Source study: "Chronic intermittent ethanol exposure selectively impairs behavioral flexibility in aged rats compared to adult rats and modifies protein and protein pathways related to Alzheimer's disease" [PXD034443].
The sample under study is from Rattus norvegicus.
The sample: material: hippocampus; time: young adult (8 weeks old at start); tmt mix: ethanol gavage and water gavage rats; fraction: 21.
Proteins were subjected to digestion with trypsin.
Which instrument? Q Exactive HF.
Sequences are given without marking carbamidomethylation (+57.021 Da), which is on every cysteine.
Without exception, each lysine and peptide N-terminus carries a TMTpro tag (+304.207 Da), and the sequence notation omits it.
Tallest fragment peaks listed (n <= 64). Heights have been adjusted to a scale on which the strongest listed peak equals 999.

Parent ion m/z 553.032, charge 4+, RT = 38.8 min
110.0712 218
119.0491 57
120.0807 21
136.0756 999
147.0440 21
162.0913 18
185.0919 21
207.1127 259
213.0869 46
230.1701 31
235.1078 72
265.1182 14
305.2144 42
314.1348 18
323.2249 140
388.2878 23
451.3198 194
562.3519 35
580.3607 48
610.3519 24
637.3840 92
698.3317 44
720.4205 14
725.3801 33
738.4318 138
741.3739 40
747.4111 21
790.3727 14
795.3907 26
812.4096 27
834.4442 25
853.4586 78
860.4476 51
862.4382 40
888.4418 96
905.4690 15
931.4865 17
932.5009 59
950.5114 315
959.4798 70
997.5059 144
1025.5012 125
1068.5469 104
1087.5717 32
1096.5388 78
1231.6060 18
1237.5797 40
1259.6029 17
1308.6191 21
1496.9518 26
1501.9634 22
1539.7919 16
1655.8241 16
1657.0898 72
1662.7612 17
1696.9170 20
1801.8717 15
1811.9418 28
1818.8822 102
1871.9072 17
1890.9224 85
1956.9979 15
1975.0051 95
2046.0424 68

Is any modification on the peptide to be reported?
Nope.

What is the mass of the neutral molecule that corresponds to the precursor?
It comes to 2208.099 Da, via (m/z − 1.00728) × 4.

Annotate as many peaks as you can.
Y immonium (136.0756), y6+ (950.5114), internal AY-CO (207.1127), H immonium (110.0712), y1+ (451.3198), y4+ (738.4318), y3+ (637.3840), y5+ (853.4586), internal AY (235.1078), y6-H2O+ (932.5009), y2+ (580.3607), internal PD (213.0869), cleaved tag (305.2144), y2-H2O+ (562.3519), y7+ (1087.5717), F immonium (120.0807), internal PD-CO (185.0919), a8+ (1231.6060), internal PDT (314.1348), b8+ (1259.6029), y4-H2O+ (720.4205)

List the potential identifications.
YAYDSAFHPDTGEK
Match probability: 98%

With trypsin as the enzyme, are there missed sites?
None.

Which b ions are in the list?
b8.